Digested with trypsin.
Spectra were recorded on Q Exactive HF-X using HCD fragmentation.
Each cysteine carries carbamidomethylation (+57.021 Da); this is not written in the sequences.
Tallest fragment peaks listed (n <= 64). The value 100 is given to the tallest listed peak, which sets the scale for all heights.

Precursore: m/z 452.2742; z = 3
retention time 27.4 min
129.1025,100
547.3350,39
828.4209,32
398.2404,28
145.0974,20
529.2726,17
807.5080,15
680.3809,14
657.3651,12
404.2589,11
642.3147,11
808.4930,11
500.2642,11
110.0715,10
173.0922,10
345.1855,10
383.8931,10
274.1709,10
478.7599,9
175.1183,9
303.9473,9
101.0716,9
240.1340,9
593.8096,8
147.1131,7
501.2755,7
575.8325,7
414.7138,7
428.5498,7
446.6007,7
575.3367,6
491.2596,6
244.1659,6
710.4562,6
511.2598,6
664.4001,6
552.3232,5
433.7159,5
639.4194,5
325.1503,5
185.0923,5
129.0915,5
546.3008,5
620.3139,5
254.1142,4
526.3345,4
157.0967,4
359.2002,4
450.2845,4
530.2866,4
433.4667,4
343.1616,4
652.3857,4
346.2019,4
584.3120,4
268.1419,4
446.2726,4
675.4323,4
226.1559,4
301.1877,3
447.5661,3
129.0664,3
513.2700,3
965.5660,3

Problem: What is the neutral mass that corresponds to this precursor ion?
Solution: First m/z − 1.00728, then × 3: 1353.801 Da.

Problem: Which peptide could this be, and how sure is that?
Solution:
1. QRLPGQKPFKR 99%

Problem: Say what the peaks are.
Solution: 101.07 = a1, 175.12 = y1, 268.14 = b2-NH3, 274.17 = y4++, 446.27 = prec-H2O+++, 446.60 = prec-NH3+++, 450.28 = y3, 547.34 = y4, 552.32 = b5, 652.39 = a6, 675.43 = y5, 680.38 = b6, 808.49 = b7

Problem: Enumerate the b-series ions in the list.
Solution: b5, b6 and b7.